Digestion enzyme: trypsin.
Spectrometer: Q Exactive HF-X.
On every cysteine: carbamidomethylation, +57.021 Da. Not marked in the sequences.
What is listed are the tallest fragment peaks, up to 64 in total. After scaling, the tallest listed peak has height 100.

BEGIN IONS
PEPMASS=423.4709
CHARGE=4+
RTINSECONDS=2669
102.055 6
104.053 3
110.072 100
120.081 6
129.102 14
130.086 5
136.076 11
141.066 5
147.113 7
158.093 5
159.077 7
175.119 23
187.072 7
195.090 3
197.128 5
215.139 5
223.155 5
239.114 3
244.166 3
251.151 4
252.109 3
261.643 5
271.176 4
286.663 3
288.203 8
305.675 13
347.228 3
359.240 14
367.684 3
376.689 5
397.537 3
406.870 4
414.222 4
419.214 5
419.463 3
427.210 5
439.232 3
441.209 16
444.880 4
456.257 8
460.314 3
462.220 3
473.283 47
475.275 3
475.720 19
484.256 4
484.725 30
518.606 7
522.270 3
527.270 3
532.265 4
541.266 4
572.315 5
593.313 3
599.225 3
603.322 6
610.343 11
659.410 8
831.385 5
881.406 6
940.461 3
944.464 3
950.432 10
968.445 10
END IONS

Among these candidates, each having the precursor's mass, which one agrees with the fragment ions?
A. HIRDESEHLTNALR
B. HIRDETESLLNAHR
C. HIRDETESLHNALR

C, that is, HIRDETESLHNALR. Matches (b and y ions) = 10 for A, 13 for B and 17 for C.

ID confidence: 99%
Ion assignments:
- E immonium, 102.055
- H immonium, 110.072
- y1-NH3, 158.093
- y1, 175.119
- a2, 223.155
- b2, 251.151
- internal HN, 252.109
- b4^2, 261.643
- y2-NH3, 271.176
- y2, 288.203
- y5^2, 305.675
- y3, 359.240
- b6-H2O^2, 367.684
- b6^2, 376.689
- b10^3, 406.870
- p-NH3^4, 419.214
- p-NH3^4 13C, 419.463
- b7^2, 441.209
- b11^3, 444.880
- y4-NH3, 456.257
- y4, 473.283
- b8-H2O^2, 475.720
- b8^2, 484.725
- y13^3, 518.606
- b9-H2O^2, 532.265
- b9^2, 541.266
- y5-NH3, 593.313
- y5, 610.343
- b7, 881.406
- b8-H2O, 950.432
- b8, 968.445